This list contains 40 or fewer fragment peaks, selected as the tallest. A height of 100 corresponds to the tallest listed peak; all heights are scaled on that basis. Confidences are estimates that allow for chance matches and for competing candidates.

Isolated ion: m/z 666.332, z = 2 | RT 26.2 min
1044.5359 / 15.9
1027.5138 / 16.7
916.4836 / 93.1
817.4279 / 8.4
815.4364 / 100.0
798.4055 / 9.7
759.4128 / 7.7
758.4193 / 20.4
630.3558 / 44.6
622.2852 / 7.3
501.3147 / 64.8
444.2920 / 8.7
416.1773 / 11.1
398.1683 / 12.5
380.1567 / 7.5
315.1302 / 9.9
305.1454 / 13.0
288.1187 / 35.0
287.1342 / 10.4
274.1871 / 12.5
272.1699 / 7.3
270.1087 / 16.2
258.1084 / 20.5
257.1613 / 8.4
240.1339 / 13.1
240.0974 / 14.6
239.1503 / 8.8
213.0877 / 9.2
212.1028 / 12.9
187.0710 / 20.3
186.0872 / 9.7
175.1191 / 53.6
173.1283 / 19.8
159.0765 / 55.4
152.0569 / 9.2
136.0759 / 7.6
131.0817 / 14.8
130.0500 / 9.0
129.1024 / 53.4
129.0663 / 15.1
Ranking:
- TGEQTGQEGGIVR: 0.99
Mods: none; Share of listed intensity explained: 76%; Precursor neutral mass: 1330.649 Da; Order taken from the database: T1-G2, G10-I11
Peak labels: {"a2": 131.08, "b2": 159.08, "y1": 175.12, "int. GQ": 186.09, "int. GE": 187.07, "int. EQ-H2O": 240.10, "y2-NH3": 257.16, "int. EQ": 258.11, "b3-H2O": 270.11, "y2": 274.19, "int. QTG": 287.13, "b3": 288.12, "int. GEQ": 315.13, "b4-H2O": 398.17, "b4": 416.18, "y4": 444.29, "y5": 501.31, "y6": 630.36, "y7": 758.42, "y8-NH3": 798.41, "y8": 815.44, "y9": 916.48, "y10-NH3": 1027.51, "y10": 1044.54}

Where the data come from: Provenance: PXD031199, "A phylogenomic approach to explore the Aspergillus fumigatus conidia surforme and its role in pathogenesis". Experimental condition: material: conidial surface peptides (trypsin shaving); medium: potato dextrose agar. Cleaved with trypsin. Instrument | Q Exactive HF.